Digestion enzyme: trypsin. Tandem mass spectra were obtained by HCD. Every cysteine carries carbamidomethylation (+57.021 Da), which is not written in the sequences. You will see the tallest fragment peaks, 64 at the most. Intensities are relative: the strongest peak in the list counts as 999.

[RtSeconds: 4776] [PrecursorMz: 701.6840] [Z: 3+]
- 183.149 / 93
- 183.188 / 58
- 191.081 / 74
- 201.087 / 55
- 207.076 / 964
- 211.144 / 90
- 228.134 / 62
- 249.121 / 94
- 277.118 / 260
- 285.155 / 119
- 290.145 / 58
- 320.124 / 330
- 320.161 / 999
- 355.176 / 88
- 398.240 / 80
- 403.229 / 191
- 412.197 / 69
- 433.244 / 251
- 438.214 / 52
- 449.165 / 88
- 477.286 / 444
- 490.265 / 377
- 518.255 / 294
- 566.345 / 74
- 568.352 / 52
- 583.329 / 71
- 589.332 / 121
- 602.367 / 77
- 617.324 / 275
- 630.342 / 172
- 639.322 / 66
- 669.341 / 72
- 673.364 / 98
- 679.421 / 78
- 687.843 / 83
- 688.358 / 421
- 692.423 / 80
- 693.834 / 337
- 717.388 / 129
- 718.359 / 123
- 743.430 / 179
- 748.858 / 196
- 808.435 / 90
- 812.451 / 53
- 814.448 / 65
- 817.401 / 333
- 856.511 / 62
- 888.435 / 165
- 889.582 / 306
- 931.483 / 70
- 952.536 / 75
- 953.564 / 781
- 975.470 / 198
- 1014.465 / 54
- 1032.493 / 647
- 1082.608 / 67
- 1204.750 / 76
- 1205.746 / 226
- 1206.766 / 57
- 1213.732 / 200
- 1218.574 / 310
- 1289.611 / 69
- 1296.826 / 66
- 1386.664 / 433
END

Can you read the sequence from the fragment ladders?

From precursor m/z 701.6840 and charge 3+, the neutral mass comes to 2102.030 Da.

The y-ion series, read from the C-terminus, with a start of 19.018 (water plus a proton):
y2 290.145: +271.127 = a gap consistent with D + R
y3 403.229: +113.084 = L/I
y4 518.255: +115.026 = D
y5 617.324: +99.069 = V
y6 688.358: +71.034 = A
y7 817.401: +129.043 = E
y8 888.435: +71.034 = A
y9 975.470: +87.035 = S
y10 1032.493: +57.023 = G
y11 1218.574: +186.081 = W
y12 1289.611: +71.037 = A
y13 1386.664: +97.053 = P
Between the last y ion and the whole peptide (MH+): 716.37 = an open gap

The b-ion series, read from the N-terminus, with a start of 1.007 (one proton):
b1 207.076: +206.069 = Y with the terminal +43.01
b2 320.161: +113.085 = L/I
b3 433.244: +113.083 = L/I
b4 490.265: +57.021 = G
b5 589.332: +99.067 = V
b6 717.388: +128.056 = Q
b7 814.448: +97.060 = P

Reading, N- to C-terminus: (+43.01)-YLLGVQPAWGSAEAVDL(271.127 Da) (unresolved stretches are given as masses). Mass does not tell L from I, so L stands for either.

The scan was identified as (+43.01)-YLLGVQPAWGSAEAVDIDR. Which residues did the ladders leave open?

DR weighs 271.128, for the gap of 271.127.
Calculated mass 2102.043 Da; observed 2102.030 Da.

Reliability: 99%
Peak identities: int. AE at 201.09; b1 at 207.08; int. VQ at 228.13; int. GVQ at 285.16; y2 at 290.15; b2 at 320.16; int. PAW at 355.18; int. LGVQ at 398.24; y3 at 403.23; int. PAWG at 412.20; b3 at 433.24; b4 at 490.27; y4 at 518.26; b5 at 589.33; y5 at 617.32; y6 at 688.36; y13²⁺ at 693.83; b6 at 717.39; y14-H2O²⁺ at 748.86; b7 at 814.45; y7 at 817.40; y8 at 888.44; y9 at 975.47; y10 at 1032.49; y11 at 1218.57; y12 at 1289.61; y13 at 1386.66